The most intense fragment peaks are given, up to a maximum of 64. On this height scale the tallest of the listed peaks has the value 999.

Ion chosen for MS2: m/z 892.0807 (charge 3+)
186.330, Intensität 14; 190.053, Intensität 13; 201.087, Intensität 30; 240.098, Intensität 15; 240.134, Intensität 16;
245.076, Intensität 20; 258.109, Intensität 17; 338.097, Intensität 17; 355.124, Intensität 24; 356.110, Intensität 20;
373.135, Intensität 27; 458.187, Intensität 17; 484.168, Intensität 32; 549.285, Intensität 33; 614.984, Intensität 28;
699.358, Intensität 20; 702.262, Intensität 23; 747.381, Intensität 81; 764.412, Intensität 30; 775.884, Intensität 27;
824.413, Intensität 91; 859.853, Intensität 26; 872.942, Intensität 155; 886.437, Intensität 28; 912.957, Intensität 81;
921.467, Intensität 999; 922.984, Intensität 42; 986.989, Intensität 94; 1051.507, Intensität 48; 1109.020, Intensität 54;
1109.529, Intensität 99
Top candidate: AEEQDEMPPPPARPNEPAAQSQER - probable
Modifications: none | Molecular formula: C110H172N34O42S | Monoisotopic mass: 2673.2089 Da | Mass error: +4.2 ppm | Backbone bonds with an ion: 9 of 23 | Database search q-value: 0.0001 | Order not fixed by the main ion series: A1-E2, E3-Q4, P11-E16, P17-R24
Peak labels:
- 201.087: b2
- 240.098: internal-EQ-H2O
- 240.134: internal-PAA
- 245.076: internal-DE
- 258.109: internal-EQ
- 355.124: internal-EQD-H2O
- 373.135: internal-EQD
- 458.187: b4
- 702.262: b6
- 775.884: y14++
- 824.413: y15++
- 872.942: y16++
- 886.437: y8
- 912.957: y17-NH3++
- 921.467: y17++
- 986.989: y18++
- 1051.507: y19++
- 1109.020: y20++
- 1109.529: y20++ isotope

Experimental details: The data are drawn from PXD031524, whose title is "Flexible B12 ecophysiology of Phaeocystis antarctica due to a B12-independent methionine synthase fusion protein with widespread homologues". The sample was sourced from Phaeocystis antarctica. The proteins underwent trypsin digestion. Mass spectrometer used: Q Exactive.